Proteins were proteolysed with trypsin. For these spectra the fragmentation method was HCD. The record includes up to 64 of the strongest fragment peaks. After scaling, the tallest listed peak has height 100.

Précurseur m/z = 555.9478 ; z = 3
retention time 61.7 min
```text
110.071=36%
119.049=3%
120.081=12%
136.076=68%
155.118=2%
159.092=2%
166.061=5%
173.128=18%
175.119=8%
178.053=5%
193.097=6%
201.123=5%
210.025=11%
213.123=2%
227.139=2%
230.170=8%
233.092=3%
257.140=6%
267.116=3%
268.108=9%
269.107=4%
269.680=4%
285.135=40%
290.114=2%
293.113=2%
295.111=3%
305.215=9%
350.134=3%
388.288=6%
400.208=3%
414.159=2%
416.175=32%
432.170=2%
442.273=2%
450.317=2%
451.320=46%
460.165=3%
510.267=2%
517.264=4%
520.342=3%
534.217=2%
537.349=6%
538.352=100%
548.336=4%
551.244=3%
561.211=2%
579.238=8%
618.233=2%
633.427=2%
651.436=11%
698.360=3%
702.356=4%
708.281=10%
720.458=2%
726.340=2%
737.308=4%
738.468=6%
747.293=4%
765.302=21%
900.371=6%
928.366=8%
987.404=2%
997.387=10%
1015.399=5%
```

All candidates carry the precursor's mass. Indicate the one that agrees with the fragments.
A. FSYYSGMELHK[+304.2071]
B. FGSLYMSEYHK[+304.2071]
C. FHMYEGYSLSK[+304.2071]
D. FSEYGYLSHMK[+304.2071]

Option C.

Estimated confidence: confident, 99%
Peak identities: 110.071 imm. H, 120.081 imm. F, 136.076 imm. Y, 173.128 int SL-CO, 201.123 int SL, 257.140 a2+, 267.116 int MY-CO, 269.107 int HM, 269.680 y2++, 285.135 b2+, 293.113 int YE, 295.111 int MY, 305.215 whole tag, 350.134 int YEG, 416.175 b3+, 432.170 int HMY, 451.320 y1+, 520.342 y2-H2O+, 538.352 y2+, 551.244 a4+, 561.211 int HMYE, 579.238 b4+, 633.427 y3-H2O+, 651.436 y3+, 708.281 b5+, 720.458 y4-H2O+, 737.308 a6+, 738.468 y4+, 747.293 b6-H2O+, 765.302 b6+, 900.371 a7+, 928.366 b7+, 987.404 a8+, 997.387 b8-H2O+, 1015.399 b8+